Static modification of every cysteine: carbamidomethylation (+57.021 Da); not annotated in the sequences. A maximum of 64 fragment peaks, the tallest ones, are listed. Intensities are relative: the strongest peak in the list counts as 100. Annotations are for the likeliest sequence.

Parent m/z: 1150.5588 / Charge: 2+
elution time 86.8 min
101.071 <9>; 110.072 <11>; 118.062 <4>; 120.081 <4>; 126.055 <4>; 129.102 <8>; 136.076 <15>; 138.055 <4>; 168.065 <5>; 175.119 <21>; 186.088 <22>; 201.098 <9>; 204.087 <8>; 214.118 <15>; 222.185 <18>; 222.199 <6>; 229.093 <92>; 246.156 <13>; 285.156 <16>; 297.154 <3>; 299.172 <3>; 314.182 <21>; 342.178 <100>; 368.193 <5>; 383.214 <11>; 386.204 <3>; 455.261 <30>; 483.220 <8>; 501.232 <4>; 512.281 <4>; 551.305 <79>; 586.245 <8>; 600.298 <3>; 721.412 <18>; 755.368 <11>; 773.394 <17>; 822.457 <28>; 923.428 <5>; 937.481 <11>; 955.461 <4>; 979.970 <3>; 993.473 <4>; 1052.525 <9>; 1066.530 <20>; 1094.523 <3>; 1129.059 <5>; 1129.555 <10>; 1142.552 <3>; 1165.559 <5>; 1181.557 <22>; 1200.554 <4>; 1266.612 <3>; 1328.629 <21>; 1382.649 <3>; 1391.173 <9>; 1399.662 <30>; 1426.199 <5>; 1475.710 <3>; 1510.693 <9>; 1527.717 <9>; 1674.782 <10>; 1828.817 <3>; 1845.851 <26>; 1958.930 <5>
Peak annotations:
175.119: y1 +R
246.156: y2 +A
383.214: y3 +H
551.305: y5 +PA
721.412: y7 +GL
822.457: y8 +T
937.481: y9 +D
1066.530: y10 +E
1181.557: y11 +D
1328.629: y12 +F
1399.662: y13 +A
1527.717: y14 +Q
1674.782: y15 +F
1845.851: y17 +GN
923.428: y17²⁺
1958.930: y18 +I
979.970: y18²⁺
229.093: b2 +(carb)-GQ
342.178: b3 +I
455.261: b4 +I
512.281: b5 +G
773.394: b7 +NF
1510.693: y14-NH3
955.461: b9-NH3
201.098: a2
314.182: a3
285.156: internal-IGN
101.071: imm(Q)
110.072: imm(H)
120.081: imm(F)
Candidates, best first: {"(carb)-GQIIGNFQAFDEDTGLPAHAR": "99%"}
Mods: carbamylation on the N-terminus
Molecular formula: C100H150N30O33
Theoretical neutral mass: 2299.0982 Da
Backbone bonds with an ion: 17 of 20
Protein's organism: Homo sapiens
Measured neutral mass: 2299.103 Da
Order not shown by the fragments: G1-Q2, G15-L16, P17-A18

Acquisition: Sample species: Homo sapiens. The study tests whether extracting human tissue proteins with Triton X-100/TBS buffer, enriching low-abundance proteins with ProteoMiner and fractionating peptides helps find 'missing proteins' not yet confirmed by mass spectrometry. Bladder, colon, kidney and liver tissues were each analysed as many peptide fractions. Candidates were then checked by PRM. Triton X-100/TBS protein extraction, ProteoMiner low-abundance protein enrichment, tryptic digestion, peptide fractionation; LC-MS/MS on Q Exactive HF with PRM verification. The sample: material: bladder tissue; method: LC-MS/MS, Q Exactive HF. Protein digestion was performed with trypsin. Fragmentation | HCD.